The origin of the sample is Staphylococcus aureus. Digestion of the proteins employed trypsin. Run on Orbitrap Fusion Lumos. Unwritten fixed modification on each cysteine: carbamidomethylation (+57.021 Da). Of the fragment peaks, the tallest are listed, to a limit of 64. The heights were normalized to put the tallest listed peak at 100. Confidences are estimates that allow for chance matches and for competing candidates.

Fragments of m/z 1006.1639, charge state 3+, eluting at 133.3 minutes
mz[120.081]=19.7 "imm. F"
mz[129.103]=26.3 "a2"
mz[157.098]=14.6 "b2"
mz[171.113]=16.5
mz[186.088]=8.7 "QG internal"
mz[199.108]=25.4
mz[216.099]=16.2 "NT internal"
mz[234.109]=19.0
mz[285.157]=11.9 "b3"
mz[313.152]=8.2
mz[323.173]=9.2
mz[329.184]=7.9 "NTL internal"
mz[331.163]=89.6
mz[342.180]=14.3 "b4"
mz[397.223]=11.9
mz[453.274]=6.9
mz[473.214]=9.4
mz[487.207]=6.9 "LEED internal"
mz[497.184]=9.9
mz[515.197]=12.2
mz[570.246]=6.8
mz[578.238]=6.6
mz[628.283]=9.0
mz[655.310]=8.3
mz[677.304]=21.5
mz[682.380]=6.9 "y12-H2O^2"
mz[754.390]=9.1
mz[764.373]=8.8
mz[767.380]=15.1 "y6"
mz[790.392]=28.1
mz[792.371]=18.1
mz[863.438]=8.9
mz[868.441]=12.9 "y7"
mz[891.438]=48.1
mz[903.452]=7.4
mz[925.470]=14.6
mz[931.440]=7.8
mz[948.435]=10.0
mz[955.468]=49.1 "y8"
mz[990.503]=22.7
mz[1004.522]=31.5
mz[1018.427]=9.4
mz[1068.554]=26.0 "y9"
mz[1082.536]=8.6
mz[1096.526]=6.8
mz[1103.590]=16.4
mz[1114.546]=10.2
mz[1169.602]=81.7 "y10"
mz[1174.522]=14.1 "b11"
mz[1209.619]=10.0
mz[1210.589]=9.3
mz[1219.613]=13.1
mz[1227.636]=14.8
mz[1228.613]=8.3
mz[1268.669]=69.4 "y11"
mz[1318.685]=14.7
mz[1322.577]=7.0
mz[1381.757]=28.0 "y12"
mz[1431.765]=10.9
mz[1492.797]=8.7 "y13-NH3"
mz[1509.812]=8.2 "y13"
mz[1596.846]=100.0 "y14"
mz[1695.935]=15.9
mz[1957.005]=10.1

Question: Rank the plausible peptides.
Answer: GVQGMNTLEEDFVSQLVTLSTHDHVLF
Confidence in the match: confident, 99%